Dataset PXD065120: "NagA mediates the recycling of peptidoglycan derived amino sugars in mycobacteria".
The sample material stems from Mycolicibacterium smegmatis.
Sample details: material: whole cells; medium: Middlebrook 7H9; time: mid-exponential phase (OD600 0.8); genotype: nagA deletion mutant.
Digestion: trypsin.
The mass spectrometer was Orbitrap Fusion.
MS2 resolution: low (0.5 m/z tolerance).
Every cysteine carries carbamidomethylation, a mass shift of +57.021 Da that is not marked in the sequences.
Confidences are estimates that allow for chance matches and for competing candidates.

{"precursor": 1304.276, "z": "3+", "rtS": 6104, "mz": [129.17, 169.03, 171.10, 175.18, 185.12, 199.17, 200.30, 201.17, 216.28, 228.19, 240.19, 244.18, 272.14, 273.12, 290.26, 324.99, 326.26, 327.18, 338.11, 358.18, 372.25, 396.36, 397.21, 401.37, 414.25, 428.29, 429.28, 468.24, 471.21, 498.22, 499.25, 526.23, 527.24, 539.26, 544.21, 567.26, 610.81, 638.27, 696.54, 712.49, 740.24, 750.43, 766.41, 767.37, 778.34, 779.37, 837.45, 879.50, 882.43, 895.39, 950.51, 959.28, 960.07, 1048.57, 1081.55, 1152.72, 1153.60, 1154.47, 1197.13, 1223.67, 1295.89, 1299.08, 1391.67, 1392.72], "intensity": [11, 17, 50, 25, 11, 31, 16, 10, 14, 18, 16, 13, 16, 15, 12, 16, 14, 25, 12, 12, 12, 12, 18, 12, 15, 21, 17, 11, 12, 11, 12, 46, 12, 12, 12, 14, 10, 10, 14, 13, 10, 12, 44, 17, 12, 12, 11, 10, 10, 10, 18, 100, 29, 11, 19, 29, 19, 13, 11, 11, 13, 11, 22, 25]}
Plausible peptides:
#1 VVQSGQGADEVFAGYHWYPPMAEPAAASLDGAVNSYR (0.90)
Formula: C175H252N46O55S
Calculated mass: 3909.8057 Da
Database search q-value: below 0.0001
Organism: Mycolicibacterium smegmatis
Observed mass: 3909.806 Da
Residues whose order the peaks leave open: Q6-Y18, P19-E23, P24-A25, S28-D30, G31-A32, N34-S35
Peak annotations: {"y1": 175.18, "y2": 338.11, "y4": 539.26, "y5": 638.27, "y7": 766.41, "y10": 1081.55, "y11": 1152.72, "y12": 1223.67, "y14": 1391.67, "y14++": 696.54, "y19++": 959.28, "b2": 199.17, "b3": 327.18, "b4": 414.25, "b5": 471.21, "b4-NH3": 397.21, "a2": 171.10, "y7 iso1": 767.37, "y11 iso1": 1153.60}